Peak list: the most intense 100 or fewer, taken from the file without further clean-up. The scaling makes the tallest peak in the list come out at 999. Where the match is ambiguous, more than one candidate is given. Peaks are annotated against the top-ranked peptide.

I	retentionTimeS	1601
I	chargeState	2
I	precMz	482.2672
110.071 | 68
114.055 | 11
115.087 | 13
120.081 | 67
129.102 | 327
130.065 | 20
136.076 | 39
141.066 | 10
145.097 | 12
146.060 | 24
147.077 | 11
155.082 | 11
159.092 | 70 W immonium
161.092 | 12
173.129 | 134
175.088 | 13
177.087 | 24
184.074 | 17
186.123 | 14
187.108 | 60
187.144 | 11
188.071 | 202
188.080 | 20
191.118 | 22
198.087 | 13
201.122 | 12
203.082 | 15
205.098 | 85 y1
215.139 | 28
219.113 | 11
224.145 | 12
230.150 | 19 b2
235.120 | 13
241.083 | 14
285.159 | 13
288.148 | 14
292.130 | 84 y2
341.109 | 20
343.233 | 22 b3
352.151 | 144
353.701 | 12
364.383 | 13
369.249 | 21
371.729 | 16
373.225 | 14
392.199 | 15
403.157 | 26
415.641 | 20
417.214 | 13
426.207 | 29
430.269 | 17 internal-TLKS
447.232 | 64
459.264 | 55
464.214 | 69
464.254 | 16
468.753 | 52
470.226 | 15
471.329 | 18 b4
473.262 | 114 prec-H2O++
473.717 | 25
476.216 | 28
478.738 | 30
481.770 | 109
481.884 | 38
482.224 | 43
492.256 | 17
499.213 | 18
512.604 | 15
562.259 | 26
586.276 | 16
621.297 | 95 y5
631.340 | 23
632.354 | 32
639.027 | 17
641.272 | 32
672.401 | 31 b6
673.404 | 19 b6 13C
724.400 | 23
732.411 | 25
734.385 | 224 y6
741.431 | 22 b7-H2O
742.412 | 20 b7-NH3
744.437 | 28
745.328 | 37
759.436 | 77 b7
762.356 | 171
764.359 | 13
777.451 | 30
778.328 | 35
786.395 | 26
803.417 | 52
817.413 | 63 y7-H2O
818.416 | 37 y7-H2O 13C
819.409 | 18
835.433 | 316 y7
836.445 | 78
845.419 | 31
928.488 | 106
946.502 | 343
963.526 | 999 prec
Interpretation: KTLKSNSW, probability 99%
Mods: none | Calculated monoisotopic mass: 962.5185 Da | Intensity explained: 41% | Bond coverage: 6 of 7 | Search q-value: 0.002 | Source protein: Macrophage metalloelastase (MMP12, P39900) | Precursor neutral mass: 962.520 Da | Order taken from the database: S5-N6

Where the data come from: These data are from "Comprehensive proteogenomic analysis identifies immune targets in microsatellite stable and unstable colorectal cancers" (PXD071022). Source species: Homo sapiens. Prep note: protease digestion skipped. The measurements were made on Orbitrap Ascend.